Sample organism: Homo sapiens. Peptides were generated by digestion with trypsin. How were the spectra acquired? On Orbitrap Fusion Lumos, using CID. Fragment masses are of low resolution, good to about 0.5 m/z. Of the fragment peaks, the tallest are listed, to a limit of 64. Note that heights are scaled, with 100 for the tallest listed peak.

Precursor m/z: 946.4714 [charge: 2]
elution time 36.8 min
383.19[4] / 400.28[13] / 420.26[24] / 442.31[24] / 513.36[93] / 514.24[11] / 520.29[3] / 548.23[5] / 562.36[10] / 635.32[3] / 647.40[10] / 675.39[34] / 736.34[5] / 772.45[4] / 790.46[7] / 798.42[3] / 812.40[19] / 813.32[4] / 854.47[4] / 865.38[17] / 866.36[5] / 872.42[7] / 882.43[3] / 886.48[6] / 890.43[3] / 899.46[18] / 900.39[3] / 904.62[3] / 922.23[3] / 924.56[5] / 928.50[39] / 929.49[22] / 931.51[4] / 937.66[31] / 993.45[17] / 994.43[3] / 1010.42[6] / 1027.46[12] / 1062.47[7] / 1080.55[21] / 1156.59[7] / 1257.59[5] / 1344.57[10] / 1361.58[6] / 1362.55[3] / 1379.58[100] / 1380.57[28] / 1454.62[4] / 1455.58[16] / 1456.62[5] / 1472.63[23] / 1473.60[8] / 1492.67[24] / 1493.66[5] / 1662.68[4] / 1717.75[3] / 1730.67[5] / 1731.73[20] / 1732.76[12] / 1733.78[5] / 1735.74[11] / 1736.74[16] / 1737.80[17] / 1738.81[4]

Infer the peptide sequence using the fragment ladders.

Precursor m/z 946.4714, charge 2+, neutral mass 1890.928 Da.

y series, reading in from the C-terminus, initial value water plus a proton (19.018):
y 400.28: +381.26 = an open gap
y 513.36: +113.08 = L/I
y 812.40: +299.04 = possibly L/I + W
y 899.46: +87.06 = S
y 1027.46: +128.00 = Q
y 1156.59: +129.13 = E
y 1257.59: +101.00 = T
y 1344.57: +86.98 = S
y 1472.63: +128.06 = Q
The whole peptide (MH+) lies 419.31 above the last y ion, matching D with the terminal +304.21

b ladder, starting at 1.007 for a proton, read from the N-terminus:
b1 420.26: +419.25 = D with the terminal +304.21
b2 548.23: +127.97 = Q
b3 635.32: +87.09 = S
b4 736.34: +101.02 = T
b5 865.38: +129.04 = E
b6 993.45: +128.07 = Q
b7 1080.55: +87.10 = S
b 1379.58: +299.03 = possibly L/I + W
b 1492.67: +113.09 = L/I
b 1717.75: +225.08 = possibly P + Q
Final b -> MH+ less water: 156.17 = R

From these steps alone: (+304.21)-DQSTEQS[299.03 Da]L[225.08 Da]R. Leu and Ile weigh the same, so both are written L.

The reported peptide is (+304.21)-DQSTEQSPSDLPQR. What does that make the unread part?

299.03 = PSD (calculated 299.112)
225.08 = PQ (calculated 225.111)
The peptide's calculated mass is 1890.924 Da.

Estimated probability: 99%
Identified fragments: b10 at 1379.58, y4 at 513.36, p-H2O++ at 937.66, b10 isotope at 1380.57, b11 at 1492.67, b1 at 420.26, y13 at 1472.63, b7 at 1080.55, y7 at 812.40, y8 at 899.46, b5 at 865.38, b6 at 993.45, y13-NH3 at 1455.58, y3 at 400.28, y9 at 1027.46, y12 at 1344.57, y13 isotope at 1473.60, y10 at 1156.59, b7-H2O at 1062.47, y9-NH3 at 1010.42, b10-H2O at 1361.58, b11 isotope at 1493.66, y11 at 1257.59, b5 isotope at 866.36, b4 at 736.34, y13-NH3 isotope at 1456.62, b2 at 548.23, y7 isotope at 813.32, y3-NH3 at 383.19, y13-H2O at 1454.62, y8-NH3 at 882.43, b3 at 635.32, y8 isotope at 900.39, b13 at 1717.75, b6 isotope at 994.43, a2 at 520.29